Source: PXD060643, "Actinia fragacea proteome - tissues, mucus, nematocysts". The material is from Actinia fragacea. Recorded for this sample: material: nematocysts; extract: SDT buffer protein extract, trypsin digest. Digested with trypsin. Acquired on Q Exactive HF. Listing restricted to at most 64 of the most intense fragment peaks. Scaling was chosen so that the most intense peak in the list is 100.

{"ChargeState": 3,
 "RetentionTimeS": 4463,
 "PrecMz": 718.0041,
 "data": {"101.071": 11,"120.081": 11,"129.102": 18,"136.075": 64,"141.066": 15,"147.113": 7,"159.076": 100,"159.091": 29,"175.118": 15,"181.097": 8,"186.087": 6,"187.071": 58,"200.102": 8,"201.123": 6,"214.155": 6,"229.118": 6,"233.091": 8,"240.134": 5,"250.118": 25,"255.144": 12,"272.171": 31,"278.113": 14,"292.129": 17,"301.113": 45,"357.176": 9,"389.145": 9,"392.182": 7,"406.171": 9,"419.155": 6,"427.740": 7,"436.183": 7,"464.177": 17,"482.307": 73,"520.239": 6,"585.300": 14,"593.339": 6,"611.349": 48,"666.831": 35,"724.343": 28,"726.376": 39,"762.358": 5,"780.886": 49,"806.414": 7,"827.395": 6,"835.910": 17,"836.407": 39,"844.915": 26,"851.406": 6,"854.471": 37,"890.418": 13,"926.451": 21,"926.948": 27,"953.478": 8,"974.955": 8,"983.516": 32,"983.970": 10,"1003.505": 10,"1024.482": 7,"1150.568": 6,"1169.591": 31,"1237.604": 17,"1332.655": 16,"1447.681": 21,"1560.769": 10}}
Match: no peptide assigned
Observed mass: 2150.990 Da